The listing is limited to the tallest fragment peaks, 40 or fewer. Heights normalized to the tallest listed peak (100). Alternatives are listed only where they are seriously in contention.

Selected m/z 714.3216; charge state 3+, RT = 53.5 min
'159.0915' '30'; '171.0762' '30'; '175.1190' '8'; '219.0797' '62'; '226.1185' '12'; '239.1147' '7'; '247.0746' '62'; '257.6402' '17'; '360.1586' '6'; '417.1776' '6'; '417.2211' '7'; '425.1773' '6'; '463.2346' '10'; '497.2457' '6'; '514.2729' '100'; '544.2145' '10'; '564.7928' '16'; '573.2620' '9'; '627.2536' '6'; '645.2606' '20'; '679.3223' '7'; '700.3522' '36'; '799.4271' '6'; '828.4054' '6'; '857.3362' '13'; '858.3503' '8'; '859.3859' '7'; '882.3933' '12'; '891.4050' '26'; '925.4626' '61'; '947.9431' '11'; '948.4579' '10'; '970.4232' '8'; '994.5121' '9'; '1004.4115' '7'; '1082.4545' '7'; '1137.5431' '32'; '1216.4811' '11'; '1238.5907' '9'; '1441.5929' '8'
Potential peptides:
* DMIGYGEHTPDPQWPGNAR: secure, 99%
Formula: C93H133N27O30S
Calculated monoisotopic mass: 2139.9432 Da
Mass error: -0.1 ppm
Matched intensity: 75%
Bonds covered: 11 of 18
Protein match: Chitooligosaccharide deacetylase (Pden_3795, A1B8L7)
Residues: 6-24
Species: Paracoccus denitrificans
Measured neutral mass: 2139.943 Da
Fragment matches: 159.09 is W immonium; 175.12 is y1; 219.08 is a2; 226.12 is internal PQ; 239.11 is internal HT; 247.07 is b2; 257.64 is y5++; 360.16 is b3; 417.18 is b4; 417.22 is y4; 425.18 is internal GEHT; 463.23 is y8++; 497.25 is y5-NH3; 514.27 is y5; 679.32 is y12-H2O++; 700.35 is y6; 828.41 is y7; 891.41 is y16++; 925.46 is y8; 947.94 is y17++; 1004.41 is b9; 1137.54 is y10; 1238.59 is y11; 1441.59 is b13

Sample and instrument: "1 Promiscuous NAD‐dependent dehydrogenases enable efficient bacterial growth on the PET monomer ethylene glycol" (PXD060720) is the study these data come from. Sample species: Paracoccus denitrificans SD1. Recorded for this sample: material: cells. Proteins were cut into peptides with trypsin. Run on Orbitrap Exploris 480, fragmented with HCD.